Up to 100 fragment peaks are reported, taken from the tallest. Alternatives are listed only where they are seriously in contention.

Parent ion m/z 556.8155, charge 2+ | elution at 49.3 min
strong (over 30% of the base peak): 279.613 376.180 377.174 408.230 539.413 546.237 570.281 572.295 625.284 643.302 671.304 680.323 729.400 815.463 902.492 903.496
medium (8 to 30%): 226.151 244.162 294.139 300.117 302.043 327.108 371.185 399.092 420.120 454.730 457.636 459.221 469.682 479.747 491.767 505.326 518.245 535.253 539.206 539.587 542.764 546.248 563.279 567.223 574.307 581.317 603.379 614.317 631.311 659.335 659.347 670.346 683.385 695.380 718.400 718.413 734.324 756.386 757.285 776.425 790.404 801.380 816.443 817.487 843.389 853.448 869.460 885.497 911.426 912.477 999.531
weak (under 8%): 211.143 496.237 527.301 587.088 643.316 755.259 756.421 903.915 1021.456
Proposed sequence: IPSPDVFLPK
Certainty: 0.99
PTMs: none | Theoretical neutral mass: 1111.6277 Da | Explained intensity: 21% | Cleavages seen: 7 of 9 | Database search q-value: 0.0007 | Precursor neutral mass: 1111.616 Da | Cleavage: one end was not made by the enzyme
What each peak is: {"211.143": "b2", "226.151": "y2-H2O", "244.162": "y2", "408.230": "y7++", "491.767": "y9-NH3++", "603.379": "y5", "718.413": "y6", "756.386": "b7", "815.463": "y7", "869.460": "b8", "902.492": "y8", "999.531": "y9"}

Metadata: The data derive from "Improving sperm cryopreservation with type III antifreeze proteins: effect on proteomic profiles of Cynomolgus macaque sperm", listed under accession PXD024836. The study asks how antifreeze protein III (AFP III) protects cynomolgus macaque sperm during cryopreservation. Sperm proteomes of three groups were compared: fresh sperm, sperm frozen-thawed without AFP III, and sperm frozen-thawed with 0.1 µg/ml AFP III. The sample: organism: Macaca fascicularis; material: sperm. The digesting enzyme was trypsin. Recorded on timsTOF Pro.